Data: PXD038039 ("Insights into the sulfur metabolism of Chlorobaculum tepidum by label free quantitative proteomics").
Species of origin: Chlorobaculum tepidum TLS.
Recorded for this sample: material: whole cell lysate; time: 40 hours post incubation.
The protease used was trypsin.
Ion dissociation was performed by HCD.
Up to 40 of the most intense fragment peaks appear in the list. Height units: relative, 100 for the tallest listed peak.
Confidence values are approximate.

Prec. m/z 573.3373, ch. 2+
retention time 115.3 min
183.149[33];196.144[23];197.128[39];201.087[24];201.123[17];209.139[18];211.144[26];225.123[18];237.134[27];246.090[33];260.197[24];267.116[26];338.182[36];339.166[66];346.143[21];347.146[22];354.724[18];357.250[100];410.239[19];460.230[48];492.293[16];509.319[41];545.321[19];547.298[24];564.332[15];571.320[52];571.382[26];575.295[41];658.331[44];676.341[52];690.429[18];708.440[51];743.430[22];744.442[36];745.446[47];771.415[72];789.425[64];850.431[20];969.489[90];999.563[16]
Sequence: EKDRFIPLK
How sure: 35%
Other contenders: KEDRFIPLK 35%
Two adjacent residues could be the other way round.
Precursor neutral mass: 1144.660 Da
Marked peaks (first sequence): y3 at 357.25, b6-H2O at 771.42, b6 at 789.43, b5 at 676.34, b5-H2O at 658.33, int. KDRF at 547.30, y2 at 260.20, b8 at 999.56, precursor-H2O^2 at 564.33